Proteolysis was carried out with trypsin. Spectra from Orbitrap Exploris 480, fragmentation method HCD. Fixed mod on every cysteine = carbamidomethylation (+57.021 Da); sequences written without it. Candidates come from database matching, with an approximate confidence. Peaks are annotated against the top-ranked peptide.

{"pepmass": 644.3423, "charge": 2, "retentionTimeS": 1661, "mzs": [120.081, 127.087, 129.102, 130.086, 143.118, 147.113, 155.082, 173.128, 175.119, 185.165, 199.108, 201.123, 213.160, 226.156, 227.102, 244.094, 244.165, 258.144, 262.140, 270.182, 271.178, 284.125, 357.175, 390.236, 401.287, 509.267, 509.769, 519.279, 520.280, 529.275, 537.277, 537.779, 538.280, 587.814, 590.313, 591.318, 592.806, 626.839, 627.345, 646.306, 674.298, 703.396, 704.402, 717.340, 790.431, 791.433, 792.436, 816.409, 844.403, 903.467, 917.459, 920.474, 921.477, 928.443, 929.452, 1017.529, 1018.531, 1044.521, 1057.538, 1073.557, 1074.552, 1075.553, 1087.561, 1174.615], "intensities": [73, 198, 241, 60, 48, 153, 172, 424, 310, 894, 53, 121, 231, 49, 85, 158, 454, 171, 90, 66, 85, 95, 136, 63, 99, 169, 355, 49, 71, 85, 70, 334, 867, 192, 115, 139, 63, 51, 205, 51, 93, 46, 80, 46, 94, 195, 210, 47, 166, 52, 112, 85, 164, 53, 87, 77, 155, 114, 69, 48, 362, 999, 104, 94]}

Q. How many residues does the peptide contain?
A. 12 residues.

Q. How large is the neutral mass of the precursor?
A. 1286.670 Da, the result of (m/z minus 1.00728) times 2.

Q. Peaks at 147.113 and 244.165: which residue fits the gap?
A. Delta = 97.052; match: proline (P) (residue mass 97.053).

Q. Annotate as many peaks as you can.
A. 147.113 y1 +K | 244.165 y2 +P | 717.340 y6 | 816.409 y7 +V | 917.459 y8 +T | 1087.561 y10 +GL | 201.123 b2 +SI | 258.144 b3 +G | 1044.521 b10 | 129.102 y1-H2O | 130.086 y1-NH3 | 226.156 y2-H2O | 173.128 a2

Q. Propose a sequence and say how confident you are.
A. SIGLTVDN[+0.9840]KDPK
Match confidence: high
Other contenders: none close